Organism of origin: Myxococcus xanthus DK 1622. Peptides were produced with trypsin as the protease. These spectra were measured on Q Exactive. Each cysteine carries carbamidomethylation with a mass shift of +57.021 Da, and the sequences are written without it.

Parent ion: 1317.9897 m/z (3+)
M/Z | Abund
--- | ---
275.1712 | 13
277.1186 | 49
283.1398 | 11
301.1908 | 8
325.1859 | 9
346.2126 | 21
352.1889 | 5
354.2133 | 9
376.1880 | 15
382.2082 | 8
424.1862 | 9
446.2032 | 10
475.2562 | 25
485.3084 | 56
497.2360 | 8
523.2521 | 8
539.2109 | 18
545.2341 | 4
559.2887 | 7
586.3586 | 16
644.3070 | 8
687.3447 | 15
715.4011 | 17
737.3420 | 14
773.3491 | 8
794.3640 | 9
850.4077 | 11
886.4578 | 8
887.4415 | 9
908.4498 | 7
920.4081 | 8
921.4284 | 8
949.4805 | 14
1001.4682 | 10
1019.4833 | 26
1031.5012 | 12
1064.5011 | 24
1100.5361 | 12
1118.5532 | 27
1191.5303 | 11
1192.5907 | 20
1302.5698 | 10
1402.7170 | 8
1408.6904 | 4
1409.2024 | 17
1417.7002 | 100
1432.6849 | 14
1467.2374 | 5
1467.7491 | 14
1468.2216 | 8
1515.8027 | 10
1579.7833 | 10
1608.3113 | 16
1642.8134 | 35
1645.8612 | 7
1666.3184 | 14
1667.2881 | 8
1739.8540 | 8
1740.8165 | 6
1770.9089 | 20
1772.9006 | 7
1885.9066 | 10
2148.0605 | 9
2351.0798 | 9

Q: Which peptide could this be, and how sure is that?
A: {"VVFEFDGPQVPGYQLQYVDKPIIQCGSGDETPLAGK": 0.99}

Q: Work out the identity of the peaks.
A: 275.1712: y_3; 485.3084: y_5; 586.3586: y_6; 715.4011: y_7; 887.4415: y_9; 1031.5012: y_11; 1191.5303: y_12; 1432.6849: y_14; 1642.8134: y_16; 1770.9089: y_17; 2148.0605: y_20; 1417.7002: y_26++; 1467.2374: y_27++; 1579.7833: y_29++; 1608.3113: y_30++; 346.2126: b_3; 475.2562: b_4; 737.3420: b_6; 794.3640: b_7; 1019.4833: b_9; 1118.5532: b_10; 1302.5698: y_13-NH3; 1408.6904: y_26-H2O++; 1409.2024: y_26-NH3++; 1001.4682: b_9-H2O; 1100.5361: b_10-H2O; 277.1186: internal FE; 283.1398: internal GPQ; 325.1859: internal PQV; 376.1880: internal VFE; 382.2082: internal GPQV; 424.1862: internal FEF; 446.2032: internal PGYQ; 523.2521: internal VFEF; 539.2109: internal FEFD; 559.2887: internal PGYQL; 687.3447: internal PGYQLQ; 1467.7491: y_27++ M+1

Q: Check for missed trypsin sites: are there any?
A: No, none.

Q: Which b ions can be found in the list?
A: b3, b4, b6, b7, b9 and b10.

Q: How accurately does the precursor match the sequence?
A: The error is +1.8 ppm, given a calculated m/z of 1317.9873.